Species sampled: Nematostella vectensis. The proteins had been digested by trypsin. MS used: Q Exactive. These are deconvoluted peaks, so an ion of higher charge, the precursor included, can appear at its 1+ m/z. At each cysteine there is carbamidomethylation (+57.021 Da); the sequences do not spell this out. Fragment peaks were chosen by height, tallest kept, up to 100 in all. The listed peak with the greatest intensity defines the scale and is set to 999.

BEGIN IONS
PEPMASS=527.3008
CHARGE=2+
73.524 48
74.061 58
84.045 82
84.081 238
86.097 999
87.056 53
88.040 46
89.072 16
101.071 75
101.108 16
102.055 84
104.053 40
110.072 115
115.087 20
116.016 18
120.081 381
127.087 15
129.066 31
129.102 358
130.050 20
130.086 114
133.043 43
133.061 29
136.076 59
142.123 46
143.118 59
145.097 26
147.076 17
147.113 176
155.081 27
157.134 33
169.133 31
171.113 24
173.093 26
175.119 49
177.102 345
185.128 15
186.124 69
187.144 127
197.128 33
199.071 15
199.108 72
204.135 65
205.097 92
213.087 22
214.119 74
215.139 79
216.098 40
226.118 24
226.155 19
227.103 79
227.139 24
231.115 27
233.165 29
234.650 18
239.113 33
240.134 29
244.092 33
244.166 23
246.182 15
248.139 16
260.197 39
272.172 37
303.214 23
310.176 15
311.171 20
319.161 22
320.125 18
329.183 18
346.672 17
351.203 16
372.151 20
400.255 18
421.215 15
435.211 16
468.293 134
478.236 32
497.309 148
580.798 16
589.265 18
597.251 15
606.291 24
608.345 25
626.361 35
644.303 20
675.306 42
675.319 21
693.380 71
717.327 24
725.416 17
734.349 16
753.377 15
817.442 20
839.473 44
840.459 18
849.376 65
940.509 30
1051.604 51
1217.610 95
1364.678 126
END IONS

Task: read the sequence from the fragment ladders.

The uncharged mass of the precursor at m/z 527.3008 (2+) is 1052.587 Da.

y series, C-terminal end first, starting from the mass of water plus a proton (19.018):
y1 147.113: +128.095 = K
y2 246.182: +99.069 = V
y4 400.255: +154.073 = a mass that would fit G + P
y5 497.309: +97.054 = P
y7 725.416: +228.107 = a mass that would fit D + L/I, or E + V, or M + P
y8 839.473: +114.057 = N
y9 940.509: +101.036 = T
From the last y ion to the whole peptide (MH+): 113.09 = L/I

The b series is read from the N-terminus and starts from a proton (1.007):
b2 215.139: +214.132 = a mass that would fit L/I + T
b3 329.183: +114.044 = N

Combined: LTN(228.107 Da)P(154.073 Da)VK. These steps give only the mass of each gap. Leu and Ile weigh the same, so both are written L.

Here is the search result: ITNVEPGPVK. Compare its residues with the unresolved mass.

228.107 = VE (calculated 228.111)
154.073 = GP (calculated 154.074)
Total: 1052.587 Da calculated, 1052.587 Da from the precursor.

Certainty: near certain
Peaks accounted for:
ion	m/z
T immonium	74.061
E-18 immonium	84.045
K-17 immonium	84.081
L/I immonium	86.097
N immonium	87.056
K immonium	101.108
E immonium	102.055
y_1-18	129.102
y_1-17	130.086
y_1	147.113
a_2	187.144
b_2-18	197.128
b_2	215.139
y_2	246.182
b_3-18	311.171
b_3	329.183
internal-PGPV	351.203
y_4	400.255
y_5	497.309
y_6-18	608.345
y_7	725.416
y_8	839.473
y_9	940.509